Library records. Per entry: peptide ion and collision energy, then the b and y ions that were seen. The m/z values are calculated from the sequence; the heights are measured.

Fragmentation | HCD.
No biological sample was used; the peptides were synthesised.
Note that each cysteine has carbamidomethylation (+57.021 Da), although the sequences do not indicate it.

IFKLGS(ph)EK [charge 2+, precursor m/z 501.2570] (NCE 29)
147.113 50 y1
261.160 90 b2
371.181 40 y6++
389.255 20 b3
443.154 7 y3
444.715 50 y7++
500.175 14 y4
502.339 36 b4
613.259 66 y5
741.354 100 y6
888.423 55 y7

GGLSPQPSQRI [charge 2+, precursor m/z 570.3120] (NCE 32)
115.050 1 b2
228.134 17 b3
288.203 2 y2
300.677 2 y5++
315.166 16 b4
412.219 1 b5
413.233 23 y7++
416.262 2 y3
456.749 7 y8++
503.294 3 y4
540.278 2 b6
600.346 100 y5
728.405 10 y6
825.458 96 y7
912.490 16 y8

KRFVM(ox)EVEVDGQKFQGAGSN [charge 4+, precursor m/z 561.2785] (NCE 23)
133.061 100 y1
220.093 24 y2
277.114 17 y3
348.151 2 y4
404.213 6 b6++
405.173 11 y5
453.747 21 b7++
497.241 2 y10++
518.268 30 b8++
567.802 29 b9++
570.628 8 b14+++
613.314 13 b15+++
625.316 31 b10++
632.321 22 b16+++
653.827 9 b11++
656.000 33 b17+++
675.007 32 b18+++
680.300 3 y7
704.018 37 b19+++
717.856 30 b12++
718.344 16 y14++
781.903 3 b13++
807.418 2 b6
808.395 4 y8
855.438 1 b14++
906.487 2 b7
919.467 7 b15++
947.978 6 b16++
983.496 2 b17++
1012.007 6 b18++
1035.529 3 b8

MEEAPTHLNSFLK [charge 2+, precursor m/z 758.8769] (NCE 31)
147.113 38 y1
260.197 13 y2
261.090 66 b2
390.133 42 b3
407.265 3 y3
429.745 13 y7++
461.170 13 b4
480.269 4 y8++
494.297 4 y4
528.795 42 y9++
564.314 30 y10++
628.835 13 y11++
693.357 5 y12++
721.424 22 y6
858.483 19 y7
909.413 9 b8
959.531 15 y8
1023.456 4 b9
1056.584 100 y9
1110.488 4 b10
1127.621 18 y10
1256.663 19 y11
1370.641 4 b12

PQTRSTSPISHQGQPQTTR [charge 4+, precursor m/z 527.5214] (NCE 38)
175.119 24 y1
226.119 24 b2
242.137 5 b4++
276.167 7 y2
301.666 16 y5++
327.166 6 b3
365.696 4 y6++
377.214 22 y3
379.693 8 b7++
428.220 13 b8++
440.893 7 b12+++
459.901 10 b13+++
484.762 5 b9++
505.273 16 y4
526.765 8 y9++
528.278 32 b10++
570.281 6 y10++
602.326 100 y5
627.989 8 y17+++
671.347 8 b6
689.347 22 b13++
730.384 12 y6
753.376 10 b14++
758.379 14 b7
787.406 61 y7
915.464 22 y8
916.456 12 b17++
941.480 7 y17++
1055.548 12 b10

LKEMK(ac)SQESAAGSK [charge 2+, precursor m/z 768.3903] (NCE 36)
147.113 16 y1
234.145 30 y2
242.186 45 b2
291.166 52 y3
362.203 58 y4
371.229 42 b3
389.190 6 y8++
433.241 22 y5
520.273 60 y6
649.315 35 y7
711.848 23 y13++
777.374 14 y8
864.406 100 y9
1016.508 5 b8
1034.511 41 y10
1165.552 44 y11
1294.594 60 y12

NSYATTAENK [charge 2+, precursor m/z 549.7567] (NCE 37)
147.113 13 y1
202.082 65 b2
261.156 89 y2
365.146 53 b3
390.198 31 y3
436.183 3 b4
461.235 49 y4
562.283 45 y5
663.331 80 y6
734.368 100 y7
897.431 33 y8
984.463 5 y9

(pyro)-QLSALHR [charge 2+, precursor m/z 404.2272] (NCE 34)
175.119 75 y1
225.123 17 b2
248.653 23 y4++
292.169 26 y5++
312.178 94 y2
348.711 2 y6++
383.193 9 b4
425.262 100 y3
496.299 51 y4
583.331 80 y5

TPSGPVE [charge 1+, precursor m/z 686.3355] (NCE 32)
199.108 47 b2
286.140 13 b3
343.161 25 b4
344.182 100 y3
401.203 81 y4
488.235 15 y5
539.282 46 b6
585.288 78 y6

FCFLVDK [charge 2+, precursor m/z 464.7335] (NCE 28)
147.113 21 y1
262.140 25 y2
308.106 41 b2
361.208 17 y3
391.199 10 y6++
455.175 5 b3
474.292 21 y4
621.361 100 y5
781.391 61 y6

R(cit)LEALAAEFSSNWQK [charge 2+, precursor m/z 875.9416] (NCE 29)
147.113 7 y1
271.176 13 b2
275.171 8 y2
400.219 14 b3
461.251 8 y3
471.256 11 b4
575.294 6 y4
584.340 2 b5
662.326 15 y5
749.358 22 y6
896.426 33 y7
1025.469 38 y8
1096.506 76 y9
1167.543 100 y10
1280.627 33 y11
1351.664 27 y12
1480.707 23 y13

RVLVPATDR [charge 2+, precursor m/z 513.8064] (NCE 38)
175.119 100 y1
256.177 3 b2
280.145 3 y5++
283.195 3 b5++
290.146 4 y2
369.261 8 b3
391.194 2 y3
462.231 2 y4
468.329 40 b4
559.283 38 y5
636.419 13 b6
658.352 10 y6
737.467 4 b7
771.436 20 y7
852.494 28 b8
870.504 21 y8

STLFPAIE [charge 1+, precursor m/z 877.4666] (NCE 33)
148.060 3 y1
189.087 4 b2
261.145 32 y2
302.171 21 b3
332.182 5 y3
429.234 100 y4
449.239 7 b4
546.292 2 b5
576.303 13 y5
617.329 5 b6
730.413 2 b7